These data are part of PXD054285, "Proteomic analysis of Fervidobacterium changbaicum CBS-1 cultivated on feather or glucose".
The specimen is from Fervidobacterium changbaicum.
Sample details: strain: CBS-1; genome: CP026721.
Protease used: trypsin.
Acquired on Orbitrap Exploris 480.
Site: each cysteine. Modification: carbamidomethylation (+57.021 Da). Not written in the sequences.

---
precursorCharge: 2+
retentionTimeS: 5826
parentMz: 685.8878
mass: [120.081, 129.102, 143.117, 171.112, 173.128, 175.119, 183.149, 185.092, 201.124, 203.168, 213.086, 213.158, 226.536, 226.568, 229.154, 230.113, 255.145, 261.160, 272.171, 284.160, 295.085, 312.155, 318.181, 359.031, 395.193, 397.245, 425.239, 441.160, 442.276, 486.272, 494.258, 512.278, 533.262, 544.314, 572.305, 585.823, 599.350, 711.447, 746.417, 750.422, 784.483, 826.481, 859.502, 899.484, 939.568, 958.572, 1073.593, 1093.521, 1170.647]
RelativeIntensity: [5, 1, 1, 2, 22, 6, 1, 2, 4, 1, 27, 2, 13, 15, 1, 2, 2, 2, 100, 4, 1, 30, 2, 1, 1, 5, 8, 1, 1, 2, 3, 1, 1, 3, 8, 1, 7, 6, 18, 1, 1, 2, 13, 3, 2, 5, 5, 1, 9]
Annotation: 120.081 = Imm-F, 173.128 = a(2), 175.119 = y(1), 185.092 = int(PD-CO), 201.124 = b(2), 213.086 = int(PD), 213.158 = int(VI), 255.145 = y(2)-NH3, 261.160 = int(IF), 272.171 = y(2), 312.155 = int(PDV), 395.193 = b(4)-H2O, 425.239 = int(LPDV), 486.272 = y(4), 494.258 = b(5)-H2O, 512.278 = b(5), 572.305 = int(PDVIF), 585.823 = y(10)(2+), 599.350 = y(5), 746.417 = y(6), 859.502 = y(7), 958.572 = y(8), 1073.593 = y(9), 1170.647 = y(10)
Best hit: SLPDVIFIVDPR [very high, 99%]
Mass error: +0.4 ppm; Matched intensity: 79%; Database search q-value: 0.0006; Protein: Small ribosomal subunit protein uS2 (rpsB, A0ABX5QSR8); Protein's organism: Fervidobacterium changbaicum; Order taken from the database: S1-L2, V9-D10